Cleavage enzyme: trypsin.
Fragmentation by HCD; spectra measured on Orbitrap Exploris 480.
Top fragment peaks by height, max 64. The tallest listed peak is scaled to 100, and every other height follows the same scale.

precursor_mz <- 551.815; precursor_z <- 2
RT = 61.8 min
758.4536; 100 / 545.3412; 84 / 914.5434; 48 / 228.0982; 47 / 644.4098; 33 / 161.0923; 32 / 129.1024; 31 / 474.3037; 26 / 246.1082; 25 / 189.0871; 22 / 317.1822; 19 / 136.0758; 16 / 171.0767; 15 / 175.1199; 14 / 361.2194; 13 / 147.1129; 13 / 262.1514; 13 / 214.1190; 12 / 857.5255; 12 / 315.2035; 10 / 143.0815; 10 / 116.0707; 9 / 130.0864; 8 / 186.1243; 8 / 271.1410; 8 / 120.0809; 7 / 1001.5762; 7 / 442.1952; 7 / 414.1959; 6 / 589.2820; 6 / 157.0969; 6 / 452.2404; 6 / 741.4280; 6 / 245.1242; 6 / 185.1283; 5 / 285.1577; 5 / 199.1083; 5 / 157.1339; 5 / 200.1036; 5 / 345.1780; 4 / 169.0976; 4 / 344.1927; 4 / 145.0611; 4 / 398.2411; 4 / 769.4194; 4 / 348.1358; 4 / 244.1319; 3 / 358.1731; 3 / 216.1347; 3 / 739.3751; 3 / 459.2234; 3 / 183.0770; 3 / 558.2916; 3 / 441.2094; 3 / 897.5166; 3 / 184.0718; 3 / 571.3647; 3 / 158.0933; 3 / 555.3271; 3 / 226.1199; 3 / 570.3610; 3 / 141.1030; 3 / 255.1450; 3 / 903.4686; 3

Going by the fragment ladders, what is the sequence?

The precursor ion at m/z 551.815 carries charge 2+, so its neutral mass is 1101.615 Da.

y series, reading in from the C-terminus, initial value water plus a proton (19.018):
y1 175.1199: +156.1021 = R
y2 262.1514: +87.0315 = S
y3 361.2194: +99.0680 = V
y4 474.3037: +113.0843 = L/I
y5 545.3412: +71.0375 = A
y6 644.4098: +99.0686 = V
y7 758.4536: +114.0438 = N
y8 857.5255: +99.0719 = V
y9 914.5434: +57.0179 = G
y10 1001.5762: +87.0328 = S
How far from the last y ion to MH+? 101.05 = T

b ions, from the N-terminus, starting at a proton (1.007):
b2 189.0871: +188.0798 = tentatively G + M, or S + T, order unknown
b3 246.1082: +57.0211 = G
b4 345.1780: +99.0698 = V
b5 459.2234: +114.0454 = N
b6 558.2916: +99.0682 = V

Answer: the peptide is TSGVNVALVSR, with calculated mass 1101.614 Da. The steps do not tell L from I, so the letters chosen there are not shown by the ladders.

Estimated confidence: 99%
Assigned peaks: 758.4536 [y(7)], 545.3412 [y(5)], 914.5434 [y(9)], 228.0982 [b(3)-18], 644.4098 [y(6)], 161.0923 [a(2)], 129.1024 [internal GV-28], 474.3037 [y(4)], 246.1082 [b(3)], 189.0871 [b(2)], 317.1822 [a(4)], 171.0767 [b(2)-18], 175.1199 [y(1)], 361.2194 [y(3)], 262.1514 [y(2)], 214.1190 [internal VN], 857.5255 [y(8)], 186.1243 [internal VN-28], 271.1410 [internal GVN], 1001.5762 [y(10)], 442.1952 [b(5)-17], 157.0969 [internal GV], 741.4280 [y(7)-17], 245.1242 [y(2)-17], 185.1283 [internal AL], 285.1577 [internal NVA], 157.1339 [internal AL-28], 345.1780 [b(4)], 344.1927 [y(3)-17], 145.0611 [internal SG], 398.2411 [internal NVAL], 244.1319 [internal SGV], 358.1731 [internal SGVN], 459.2234 [b(5)], 558.2916 [b(6)], 441.2094 [b(5)-18], 897.5166 [y(9)-17], 158.0933 [y(1)-17], 226.1199 [internal SGV-18]